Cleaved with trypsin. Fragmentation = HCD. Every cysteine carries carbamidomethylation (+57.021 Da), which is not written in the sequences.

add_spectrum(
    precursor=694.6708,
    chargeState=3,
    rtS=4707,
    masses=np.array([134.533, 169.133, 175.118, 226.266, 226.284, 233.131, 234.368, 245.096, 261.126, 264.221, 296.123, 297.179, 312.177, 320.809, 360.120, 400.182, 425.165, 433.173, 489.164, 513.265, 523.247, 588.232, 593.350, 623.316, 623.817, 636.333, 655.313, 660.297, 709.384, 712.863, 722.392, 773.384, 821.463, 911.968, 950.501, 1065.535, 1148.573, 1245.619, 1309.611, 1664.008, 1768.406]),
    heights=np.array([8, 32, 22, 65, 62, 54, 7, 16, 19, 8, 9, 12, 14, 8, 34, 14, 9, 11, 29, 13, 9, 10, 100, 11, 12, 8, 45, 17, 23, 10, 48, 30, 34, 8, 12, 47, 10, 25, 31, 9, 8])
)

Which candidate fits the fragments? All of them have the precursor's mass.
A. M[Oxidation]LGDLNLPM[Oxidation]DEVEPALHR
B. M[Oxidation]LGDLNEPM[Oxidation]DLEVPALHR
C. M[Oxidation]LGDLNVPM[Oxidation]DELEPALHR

Chosen: A (M[Oxidation]LGDLNLPM[Oxidation]DEVEPALHR). Matched b and y ions per candidate: 14 for A, 8 for B and 8 for C.

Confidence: 99%
Labelled peaks: 593.350 y5, 233.131 a2, 722.392 y6, 1065.535 y9, 655.313 y11^2, 360.120 int(PM[Oxidation]D), 821.463 y7, 1309.611 y11, 773.384 b7, 489.164 int(PM[Oxidation]DE), 1245.619 y11-CH4SO, 709.384 b7-CH4SO, 175.118 y1, 261.126 b2, 660.297 b6, 245.096 int(PM[Oxidation]), 312.177 y2, 400.182 int(GDLN), 297.179 y5^2, 950.501 y8, 623.817 y11-CH4SO^2+i, 433.173 b4, 623.316 y11-CH4SO^2, 588.232 int(PM[Oxidation]DEV), 1148.573 y10-CH4SO